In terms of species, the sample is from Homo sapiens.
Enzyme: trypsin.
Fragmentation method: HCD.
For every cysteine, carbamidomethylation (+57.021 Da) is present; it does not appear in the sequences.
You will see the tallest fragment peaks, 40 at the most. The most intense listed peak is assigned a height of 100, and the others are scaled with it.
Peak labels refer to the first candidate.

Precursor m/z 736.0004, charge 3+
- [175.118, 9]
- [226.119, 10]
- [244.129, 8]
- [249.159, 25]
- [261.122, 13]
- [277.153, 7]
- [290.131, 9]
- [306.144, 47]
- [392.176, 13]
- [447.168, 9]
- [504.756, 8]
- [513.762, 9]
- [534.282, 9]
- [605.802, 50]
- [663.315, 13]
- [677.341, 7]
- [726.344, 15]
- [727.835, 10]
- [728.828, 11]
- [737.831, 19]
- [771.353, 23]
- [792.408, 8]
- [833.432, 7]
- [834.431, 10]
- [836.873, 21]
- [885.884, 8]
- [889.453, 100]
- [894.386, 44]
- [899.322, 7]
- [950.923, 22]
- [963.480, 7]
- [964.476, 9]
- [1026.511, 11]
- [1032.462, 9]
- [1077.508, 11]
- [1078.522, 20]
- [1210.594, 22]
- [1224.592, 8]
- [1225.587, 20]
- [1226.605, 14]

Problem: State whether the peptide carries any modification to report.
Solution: Yes, this peptide has deamidation on N5.

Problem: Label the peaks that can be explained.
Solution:
m/z 175.118: y1
m/z 249.159: internal YL-CO
m/z 277.153: internal YL
m/z 306.144: b3
m/z 504.756: y9-H2O++
m/z 513.762: y9++
m/z 605.802: y11++
m/z 663.315: y12++
m/z 727.835: y13++
m/z 771.353: y14++
m/z 792.408: y7
m/z 836.873: y15++
m/z 889.453: y8
m/z 894.386: y16++
m/z 950.923: y17++
m/z 1026.511: y9
m/z 1032.462: y18++
m/z 1210.594: y11

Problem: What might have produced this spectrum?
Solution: {"AAYLN[Deamidated]MSEDPSHPSMALNTR": 0.99}

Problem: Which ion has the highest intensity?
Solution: mz=889.453; ion=y8; description=the last 8 residues (PSMALNTR), charge 1+

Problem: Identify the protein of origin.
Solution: Chromodomain-helicase-DNA-binding protein 4 (CHD4, Q14839), residues 1802 to 1821.

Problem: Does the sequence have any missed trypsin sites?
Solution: None.

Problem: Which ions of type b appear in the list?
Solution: b3.